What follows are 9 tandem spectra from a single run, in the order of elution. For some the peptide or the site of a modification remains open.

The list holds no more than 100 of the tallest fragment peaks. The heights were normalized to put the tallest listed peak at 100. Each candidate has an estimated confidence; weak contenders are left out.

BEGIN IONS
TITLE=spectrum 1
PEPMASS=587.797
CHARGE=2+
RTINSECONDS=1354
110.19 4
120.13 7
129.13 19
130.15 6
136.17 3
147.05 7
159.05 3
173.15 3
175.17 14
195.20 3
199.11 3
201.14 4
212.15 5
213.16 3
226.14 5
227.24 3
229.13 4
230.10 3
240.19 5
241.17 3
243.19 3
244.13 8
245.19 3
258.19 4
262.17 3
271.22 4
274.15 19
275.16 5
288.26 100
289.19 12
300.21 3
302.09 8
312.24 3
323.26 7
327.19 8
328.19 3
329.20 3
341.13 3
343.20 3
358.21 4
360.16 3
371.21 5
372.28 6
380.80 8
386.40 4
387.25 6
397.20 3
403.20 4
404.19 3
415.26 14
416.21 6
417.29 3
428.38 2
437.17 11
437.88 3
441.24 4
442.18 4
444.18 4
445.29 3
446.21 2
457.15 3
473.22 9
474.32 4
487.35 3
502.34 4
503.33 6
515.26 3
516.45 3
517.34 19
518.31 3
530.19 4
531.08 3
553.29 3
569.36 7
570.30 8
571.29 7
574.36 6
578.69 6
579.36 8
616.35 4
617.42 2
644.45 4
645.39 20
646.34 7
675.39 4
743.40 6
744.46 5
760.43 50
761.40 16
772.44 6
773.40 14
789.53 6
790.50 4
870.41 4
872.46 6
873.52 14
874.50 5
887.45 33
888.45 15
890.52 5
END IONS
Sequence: D(-18.01)GFIDKNDLR
Reliability: moderate
Annotation: 175.17: y1 +R | 288.26: y2 +L | 403.20: y3 +D | 517.34: y4 +N | 645.39: y5 +K | 760.43: y6 +D | 873.52: y7 +I | 437.17: y7^2 | 302.09: b3 +D(-18.01)GF | 415.26: b4 +I | 530.19: b5 +D | 772.44: b7 +KN | 887.45: b8 +D | 271.22: y2-17 | 743.40: y6-17 | 397.20: b4-18 | 870.41: b8-17 | 274.15: a3 | 387.25: a4 | 120.13: immonium F | 518.31: y4 M+1 | 646.34: y5 M+1 | 761.40: y6 M+1 | 874.50: y7 M+1 | 888.45: b8 M+1

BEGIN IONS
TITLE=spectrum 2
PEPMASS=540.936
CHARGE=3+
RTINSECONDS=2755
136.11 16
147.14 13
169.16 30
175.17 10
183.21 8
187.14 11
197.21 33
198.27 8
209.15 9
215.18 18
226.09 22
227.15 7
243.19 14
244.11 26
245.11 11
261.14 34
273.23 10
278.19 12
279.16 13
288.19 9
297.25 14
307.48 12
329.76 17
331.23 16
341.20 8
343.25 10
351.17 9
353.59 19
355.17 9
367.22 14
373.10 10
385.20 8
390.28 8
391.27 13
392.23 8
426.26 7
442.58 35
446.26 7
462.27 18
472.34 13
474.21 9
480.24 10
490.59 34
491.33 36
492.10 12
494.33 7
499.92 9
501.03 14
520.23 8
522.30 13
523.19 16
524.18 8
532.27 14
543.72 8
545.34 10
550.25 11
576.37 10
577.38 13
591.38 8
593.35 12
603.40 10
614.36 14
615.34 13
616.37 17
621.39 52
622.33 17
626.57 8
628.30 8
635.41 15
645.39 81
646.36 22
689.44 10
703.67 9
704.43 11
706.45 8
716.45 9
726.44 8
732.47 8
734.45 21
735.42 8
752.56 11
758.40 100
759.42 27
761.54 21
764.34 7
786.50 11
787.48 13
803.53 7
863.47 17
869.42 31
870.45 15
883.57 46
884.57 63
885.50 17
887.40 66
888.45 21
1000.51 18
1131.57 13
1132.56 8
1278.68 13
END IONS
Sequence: VDKFMIELD(-18.01)GTENK
Reliability: moderate
Alternatives: VDKFMIELDGT(-18.01)ENK (very low)
Organism: Homo sapiens
Annotation (first sequence): 147.14: y1 +K | 261.14: y2 +N | 390.28: y3 +E | 491.33: y4 +T | 645.39: y6 +D(-18.01)G | 758.40: y7 +L | 887.40: y8 +E | 1000.51: y9 +I | 501.03: y9^2 | 1131.57: y10 +M | 1278.68: y11 +F | 761.54: y13^2 +DK | 215.18: b2 +VD | 343.25: b3 +K | 621.39: b5 +FM | 734.45: b6 +I | 863.47: b7 +E | 616.37: b11^2 | 243.19: y2-18 | 628.30: y6-17 | 197.21: b2-18 | 472.34: b4-18 | 603.40: b5-18 | 716.45: b6-18 | 187.14: a2 | 593.35: a5 | 706.45: a6 | 622.33: b5 M+1 | 646.36: y6 M+1 | 735.42: b6 M+1 | 759.42: y7 M+1 | 888.45: y8 M+1 | 1132.56: y10 M+1

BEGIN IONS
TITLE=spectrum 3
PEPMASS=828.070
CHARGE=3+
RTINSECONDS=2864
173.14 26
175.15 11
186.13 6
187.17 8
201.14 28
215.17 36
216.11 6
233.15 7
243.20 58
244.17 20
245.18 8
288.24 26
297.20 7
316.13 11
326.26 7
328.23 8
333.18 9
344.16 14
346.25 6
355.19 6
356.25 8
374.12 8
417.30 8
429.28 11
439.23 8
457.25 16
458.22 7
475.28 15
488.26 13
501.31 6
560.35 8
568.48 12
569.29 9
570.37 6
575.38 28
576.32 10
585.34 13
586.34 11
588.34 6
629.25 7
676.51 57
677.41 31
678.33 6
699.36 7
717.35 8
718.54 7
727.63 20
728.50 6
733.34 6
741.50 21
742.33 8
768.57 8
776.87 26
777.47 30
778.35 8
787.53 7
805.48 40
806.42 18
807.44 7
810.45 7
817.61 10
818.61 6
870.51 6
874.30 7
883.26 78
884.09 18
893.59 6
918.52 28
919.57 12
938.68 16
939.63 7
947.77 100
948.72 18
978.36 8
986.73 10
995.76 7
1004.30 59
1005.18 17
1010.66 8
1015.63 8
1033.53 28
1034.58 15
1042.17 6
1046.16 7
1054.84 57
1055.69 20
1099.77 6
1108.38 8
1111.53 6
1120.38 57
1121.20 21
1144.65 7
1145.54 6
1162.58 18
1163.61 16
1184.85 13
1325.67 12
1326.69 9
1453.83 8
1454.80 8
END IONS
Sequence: LEMTLEIVAESEHEERPAGQGR with an M+1 precursor
Reliability: very low
Alternatives: LEMTLEIVAESEHEERPAGQ(+0.98)GR (very low)
Annotation (first sequence): 175.15: y1 +R | 417.30: y4 +GQG | 488.26: y5 +A | 585.34: y6 +P | 870.51: y8 +ER | 676.51: y12^2 | 776.87: y14^2 +AE | 883.26: y16^2 +IV | 947.77: y17^2 +E | 1004.30: y18^2 +L | 1054.84: y19^2 +T | 1120.38: y20^2 +M | 1184.85: y21^2 +E | 243.20: b2 +LE | 374.12: b3 +M | 475.28: b4 +T | 588.34: b5 +L | 717.35: b6 +E | 817.61: y15-18^2 | 938.68: y17-18^2 | 356.25: b3-18 | 457.25: b4-18 | 699.36: b6-18 | 215.17: a2 | 346.25: a3 | 741.50: y7 or y13^2 | 458.22: b4-18 M+1

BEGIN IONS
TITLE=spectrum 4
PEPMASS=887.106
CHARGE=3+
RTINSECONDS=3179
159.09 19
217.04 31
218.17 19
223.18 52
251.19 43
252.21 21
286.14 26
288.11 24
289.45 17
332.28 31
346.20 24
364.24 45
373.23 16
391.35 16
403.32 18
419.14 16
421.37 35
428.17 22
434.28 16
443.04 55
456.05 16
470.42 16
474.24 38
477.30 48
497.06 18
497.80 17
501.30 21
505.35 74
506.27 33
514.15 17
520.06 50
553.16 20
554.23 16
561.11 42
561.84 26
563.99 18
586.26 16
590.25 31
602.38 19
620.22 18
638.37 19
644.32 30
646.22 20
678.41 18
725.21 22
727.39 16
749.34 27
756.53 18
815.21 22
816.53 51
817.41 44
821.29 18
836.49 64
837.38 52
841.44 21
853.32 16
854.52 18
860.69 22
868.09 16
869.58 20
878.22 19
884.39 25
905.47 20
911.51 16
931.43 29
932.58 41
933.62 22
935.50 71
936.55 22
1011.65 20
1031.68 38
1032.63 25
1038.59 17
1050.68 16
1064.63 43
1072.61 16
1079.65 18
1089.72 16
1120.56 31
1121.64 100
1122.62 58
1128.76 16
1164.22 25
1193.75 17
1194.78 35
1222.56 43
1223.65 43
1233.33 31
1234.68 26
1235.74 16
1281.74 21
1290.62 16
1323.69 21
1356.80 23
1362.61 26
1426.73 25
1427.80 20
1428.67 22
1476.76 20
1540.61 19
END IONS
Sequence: HILILHNC(+47.98)QLGM(+15.99)TGEVSFQAANAK
Reliability: high
Theoretical neutral mass: 2658.2894 Da
Share of listed intensity explained: 36%
Organism: Homo sapiens
Order taken from the database: H1-I2, L5-H6, A23-K24
Annotation: 218.17: y2 +AK | 332.28: y3 +N | 403.32: y4 +A | 474.24: y5 +A | 602.38: y6 +Q | 749.34: y7 +F | 836.49: y8 +S | 935.50: y9 +V | 1064.63: y10 +E | 1121.64: y11 +G | 1222.56: y12 +T | 1426.73: y14 +GM(+15.99) | 251.19: b2 +HI | 364.24: b3 +L | 477.30: b4 +I | 727.39: b6 +LH | 421.37: b7^2 +N | 497.06: b8^2 +C(+47.98) | 1120.56: b9 +Q | 1290.62: b11 +LG | 346.20: b3-18 | 223.18: a2 | 561.11: b9^2 or y11^2 | 841.44: b7 or y23^3 | 936.55: y9 M+1 | 1122.62: y11 M+1 | 1427.80: y14 M+1

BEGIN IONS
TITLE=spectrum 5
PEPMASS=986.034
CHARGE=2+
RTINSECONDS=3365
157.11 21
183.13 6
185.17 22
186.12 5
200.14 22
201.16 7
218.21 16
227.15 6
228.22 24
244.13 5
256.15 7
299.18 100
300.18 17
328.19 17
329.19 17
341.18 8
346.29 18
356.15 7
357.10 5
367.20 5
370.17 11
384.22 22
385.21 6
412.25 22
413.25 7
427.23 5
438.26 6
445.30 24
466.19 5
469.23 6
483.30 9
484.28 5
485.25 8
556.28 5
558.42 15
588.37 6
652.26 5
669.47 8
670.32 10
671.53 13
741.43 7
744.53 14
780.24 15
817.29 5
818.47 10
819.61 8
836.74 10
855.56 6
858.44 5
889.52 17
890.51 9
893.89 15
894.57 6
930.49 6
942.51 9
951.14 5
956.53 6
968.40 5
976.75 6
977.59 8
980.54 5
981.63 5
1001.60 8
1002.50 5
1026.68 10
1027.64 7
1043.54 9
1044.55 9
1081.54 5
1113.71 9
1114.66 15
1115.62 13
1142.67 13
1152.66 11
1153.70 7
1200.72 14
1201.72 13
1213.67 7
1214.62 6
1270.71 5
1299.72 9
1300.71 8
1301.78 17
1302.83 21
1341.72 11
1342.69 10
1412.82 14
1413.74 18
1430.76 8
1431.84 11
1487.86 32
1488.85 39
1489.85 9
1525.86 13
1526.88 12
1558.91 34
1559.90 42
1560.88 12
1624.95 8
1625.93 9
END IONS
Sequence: AIN(+0.98)IAGETSSHAFLLVQAK
Reliability: low
Alternatives: AINIAGETSSHAFLLVQAK with an M+1 precursor (very low)
Annotation (first sequence): 218.21: y2 +AK | 346.29: y3 +Q | 445.30: y4 +V | 558.42: y5 +L | 671.53: y6 +L | 818.47: y7 +F | 889.52: y8 +A | 1026.68: y9 +H | 1113.71: y10 +S | 1200.72: y11 +S | 1301.78: y12 +T | 1430.76: y13 +E | 1487.86: y14 +G | 744.53: y14^2 | 1558.91: y15 +A | 780.24: y15^2 | 836.74: y16^2 +I | 185.17: b2 +AI | 300.18: b3 +N(+0.98) | 413.25: b4 +I | 484.28: b5 +A | 670.32: b7 +GE | 858.44: b9 +TS | 1300.71: b13 | 1413.74: b14 +L | 1526.88: b15 +L | 1625.93: b16 +V | 200.14: y2-18 | 328.19: y3-18 | 329.19: y3-17 | 427.23: y4-18 | 1412.82: y13-18 | 466.19: b5-18 | 652.26: b7-18 | 157.11: a2 | 890.51: y8 M+1 | 1027.64: y9 M+1 | 1201.72: y11 M+1

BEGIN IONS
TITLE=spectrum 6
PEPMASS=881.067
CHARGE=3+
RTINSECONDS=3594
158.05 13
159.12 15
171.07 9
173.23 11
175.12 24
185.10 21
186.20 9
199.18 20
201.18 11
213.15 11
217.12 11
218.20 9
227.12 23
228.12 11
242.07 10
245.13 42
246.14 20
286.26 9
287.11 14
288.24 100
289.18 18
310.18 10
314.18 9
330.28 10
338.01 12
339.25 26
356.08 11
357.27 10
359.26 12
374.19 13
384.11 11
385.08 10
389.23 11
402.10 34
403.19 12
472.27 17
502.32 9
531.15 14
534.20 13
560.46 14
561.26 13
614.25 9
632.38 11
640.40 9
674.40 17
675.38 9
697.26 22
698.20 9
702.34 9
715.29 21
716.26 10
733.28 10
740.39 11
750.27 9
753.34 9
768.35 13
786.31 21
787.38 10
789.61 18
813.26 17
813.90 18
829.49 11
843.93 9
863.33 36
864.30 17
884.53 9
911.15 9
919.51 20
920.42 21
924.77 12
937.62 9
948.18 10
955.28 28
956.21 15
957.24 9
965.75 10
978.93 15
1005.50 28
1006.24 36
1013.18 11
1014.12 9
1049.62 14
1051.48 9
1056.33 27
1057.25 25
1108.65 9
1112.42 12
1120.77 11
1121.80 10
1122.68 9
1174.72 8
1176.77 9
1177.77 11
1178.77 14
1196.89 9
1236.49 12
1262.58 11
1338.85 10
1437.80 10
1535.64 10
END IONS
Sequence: GLEAC(+57.02)AMSLDTQETQC(+57.02)QSVWVAR with an M+1 precursor
Reliability: very low
Annotation: 175.12: y1 +R | 173.23: y3^2 +VA | 1005.50: y8 | 911.15: y15^2 | 171.07: b2 +GL | 733.28: b7 | 1006.24: b18^2 | 158.05: y1-17 | 715.29: b7-18 | 531.15: b5 or y4 | 159.12: immonium W | 716.26: b7-18 M+1

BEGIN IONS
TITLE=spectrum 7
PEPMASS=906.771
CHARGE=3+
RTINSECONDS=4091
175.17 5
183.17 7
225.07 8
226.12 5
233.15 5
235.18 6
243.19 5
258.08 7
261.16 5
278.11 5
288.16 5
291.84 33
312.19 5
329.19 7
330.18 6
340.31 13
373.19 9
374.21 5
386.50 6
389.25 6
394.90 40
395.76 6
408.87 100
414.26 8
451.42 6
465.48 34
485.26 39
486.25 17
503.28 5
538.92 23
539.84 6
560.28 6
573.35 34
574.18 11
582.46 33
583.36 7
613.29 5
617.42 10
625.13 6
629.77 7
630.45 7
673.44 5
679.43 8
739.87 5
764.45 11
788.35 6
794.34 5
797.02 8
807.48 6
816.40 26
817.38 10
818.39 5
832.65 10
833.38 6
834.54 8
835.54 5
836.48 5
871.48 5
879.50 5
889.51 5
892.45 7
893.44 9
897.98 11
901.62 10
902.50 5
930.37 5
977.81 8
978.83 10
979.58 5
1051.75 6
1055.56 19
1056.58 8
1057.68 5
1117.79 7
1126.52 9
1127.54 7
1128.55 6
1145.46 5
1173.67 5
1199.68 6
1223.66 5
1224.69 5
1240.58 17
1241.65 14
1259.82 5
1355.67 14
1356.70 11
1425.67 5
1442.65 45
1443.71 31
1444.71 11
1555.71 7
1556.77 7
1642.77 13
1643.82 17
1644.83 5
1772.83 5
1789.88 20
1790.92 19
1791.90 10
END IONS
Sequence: RQEAPPHIFSISDNAYQFMLTD(-18.01)R
Reliability: low
Alternatives: RQEAPPHIFSISDNAYQFMLT(-18.01)DR (low)
Annotation (first sequence): 175.17: y1 +R | 373.19: y3 +TD(-18.01) | 486.25: y4 +L | 617.42: y5 +M | 764.45: y6 +F | 892.45: y7 +Q | 1055.56: y8 +Y | 1126.52: y9 +A | 1240.58: y10 +N | 1355.67: y11 +D | 1442.65: y12 +S | 1555.71: y13 +I | 1642.77: y14 +S | 1789.88: y15 +F | 1117.79: y19^2 | 414.26: b3 +RQE | 485.26: b4 +A | 243.19: b4^2 | 291.84: b5^2 +P | 679.43: b6 +P | 340.31: b6^2 | 816.40: b7 +H | 408.87: b7^2 | 465.48: b8^2 +I | 538.92: b9^2 +F | 739.87: b13^2 | 797.02: b14^2 +N | 832.65: b15^2 +A | 1051.75: b18^2 +YQF | 1173.67: b20^2 +ML | 1425.67: y12-17 | 1772.83: y15-17 | 573.35: b10-18^2 | 673.44: b12-18^2 | 901.62: a8 | 582.46: b10^2 or b5 | 817.38: b7 M+1 | 1056.58: y8 M+1 | 1127.54: y9 M+1 | 1241.65: y10 M+1 | 1356.70: y11 M+1 | 1443.71: y12 M+1 | 1556.77: y13 M+1 | 1790.92: y15 M+1

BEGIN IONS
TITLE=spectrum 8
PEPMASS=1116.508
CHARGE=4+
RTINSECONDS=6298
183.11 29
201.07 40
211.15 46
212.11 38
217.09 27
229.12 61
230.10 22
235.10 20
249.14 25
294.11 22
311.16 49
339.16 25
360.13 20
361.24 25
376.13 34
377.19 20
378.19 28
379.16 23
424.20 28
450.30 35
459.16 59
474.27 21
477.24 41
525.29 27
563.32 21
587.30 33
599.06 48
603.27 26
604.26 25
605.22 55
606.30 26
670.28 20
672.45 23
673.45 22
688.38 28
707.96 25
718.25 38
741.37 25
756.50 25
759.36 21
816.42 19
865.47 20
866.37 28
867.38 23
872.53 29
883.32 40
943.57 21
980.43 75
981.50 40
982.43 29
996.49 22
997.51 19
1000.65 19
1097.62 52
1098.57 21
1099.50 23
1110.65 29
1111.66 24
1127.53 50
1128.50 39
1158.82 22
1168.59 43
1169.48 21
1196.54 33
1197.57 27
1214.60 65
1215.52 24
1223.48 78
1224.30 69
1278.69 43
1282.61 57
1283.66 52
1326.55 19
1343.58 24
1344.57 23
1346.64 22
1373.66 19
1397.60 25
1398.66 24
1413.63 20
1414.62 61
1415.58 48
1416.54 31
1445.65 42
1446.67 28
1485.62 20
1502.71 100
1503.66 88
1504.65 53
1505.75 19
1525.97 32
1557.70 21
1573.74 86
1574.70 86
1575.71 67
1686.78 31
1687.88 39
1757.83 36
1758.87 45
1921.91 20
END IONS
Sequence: NPVYEDFDFSEAPMFTQPLVNTYAIAGYNATLNC(+305.07)SVR
Reliability: high
Theoretical neutral mass: 4461.9868 Da
Share of listed intensity explained: 54%
Organism: Homo sapiens
Order taken from the database: N1-V3, M14-Q17, P18-Y23, N33-C34, S35-R37
Annotation: 361.24: y3 +SVR | 883.32: y5 +NC(+305.07) | 996.49: y6 +L | 1097.62: y7 +T | 1168.59: y8 +A | 1282.61: y9 +N | 1445.65: y10 +Y | 1502.71: y11 +G | 1573.74: y12 +A | 1686.78: y13 +I | 1757.83: y14 +A | 1223.48: y20^2 | 311.16: b3 +NPV | 474.27: b4 +Y | 603.27: b5 +E | 718.25: b6 +D | 865.47: b7 +F | 980.43: b8 +D | 1127.53: b9 +F | 1214.60: b10 +S | 1343.58: b11 +E | 672.45: b11^2 | 1414.62: b12 +A | 707.96: b12^2 | 756.50: b13^2 +P | 866.37: y5-17 | 1485.62: y11-17 | 1921.91: y32-18^2 | 294.11: b3-17 | 1196.54: b10-18 | 1326.55: b11-17 | 1397.60: b12-17 | 1099.50: a9 | 981.50: b8 M+1 | 1098.57: y7 M+1 | 1128.50: b9 M+1 | 1169.48: y8 M+1 | 1215.52: b10 M+1 | 1283.66: y9 M+1 | 1344.57: b11 M+1 | 1398.66: b12-17 M+1 | 1415.58: b12 M+1 | 1446.67: y10 M+1 | 1503.66: y11 M+1 | 1574.70: y12 M+1 | 1687.88: y13 M+1 | 1758.87: y14 M+1

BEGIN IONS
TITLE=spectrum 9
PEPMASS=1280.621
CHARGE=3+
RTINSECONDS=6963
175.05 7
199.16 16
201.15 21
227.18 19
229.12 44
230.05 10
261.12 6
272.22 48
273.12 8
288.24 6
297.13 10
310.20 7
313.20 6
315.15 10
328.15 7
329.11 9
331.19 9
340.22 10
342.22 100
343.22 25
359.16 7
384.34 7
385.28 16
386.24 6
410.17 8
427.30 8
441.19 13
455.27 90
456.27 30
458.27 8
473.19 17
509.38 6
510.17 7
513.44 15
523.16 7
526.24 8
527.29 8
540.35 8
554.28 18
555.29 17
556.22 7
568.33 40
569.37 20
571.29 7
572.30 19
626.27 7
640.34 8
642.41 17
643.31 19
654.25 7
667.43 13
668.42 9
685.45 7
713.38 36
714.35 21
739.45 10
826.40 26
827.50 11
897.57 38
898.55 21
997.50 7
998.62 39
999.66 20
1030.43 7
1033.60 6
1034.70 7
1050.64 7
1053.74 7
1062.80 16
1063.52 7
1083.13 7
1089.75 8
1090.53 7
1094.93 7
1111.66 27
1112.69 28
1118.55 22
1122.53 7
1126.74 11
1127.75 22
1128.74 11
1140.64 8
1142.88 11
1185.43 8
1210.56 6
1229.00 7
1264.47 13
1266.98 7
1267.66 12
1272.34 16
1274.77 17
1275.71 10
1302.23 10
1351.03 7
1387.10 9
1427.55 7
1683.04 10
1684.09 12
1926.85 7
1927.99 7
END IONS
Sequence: DLILLVNDTAAVAYDPTENEC(+305.07)YLTALAEQIPR
Reliability: high
Theoretical neutral mass: 3838.8281 Da
Share of listed intensity explained: 50%
Organism: Homo sapiens
Order taken from the database: D1-L2, N7-T9, V12-Y22
Annotation: 175.05: y1 +R | 272.22: y2 +P | 385.28: y3 +I | 513.44: y4 +Q | 642.41: y5 +E | 713.38: y6 +A | 826.40: y7 +L | 897.57: y8 +A | 998.62: y9 +T | 1111.66: y10 +L | 1351.03: y21^2 | 1387.10: y22^2 +A | 229.12: b2 +DL | 342.22: b3 +I | 455.27: b4 +L | 568.33: b5 +L | 667.43: b6 +V | 997.50: b9 +NDT | 1050.64: b10-18 | 1122.53: b11-17 | 201.15: a2 | 427.30: a4 | 540.35: a5 | 456.27: b4 M+1 | 569.37: b5 M+1 | 714.35: y6 M+1 | 827.50: y7 M+1 | 898.55: y8 M+1 | 999.66: y9 M+1

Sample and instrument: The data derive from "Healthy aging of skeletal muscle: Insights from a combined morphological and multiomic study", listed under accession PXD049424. Sample: Homo sapiens. Experimental condition: material: skeletal muscle biopsy; clinical group: healthy (no neuromuscular disorder); extract: whole tissue protein lysate, tryptic digest. Cleaved with trypsin. Precursors were fragmented using HCD; instrument: Orbitrap Fusion Lumos. Fragment m/z values are accurate only to about 0.5.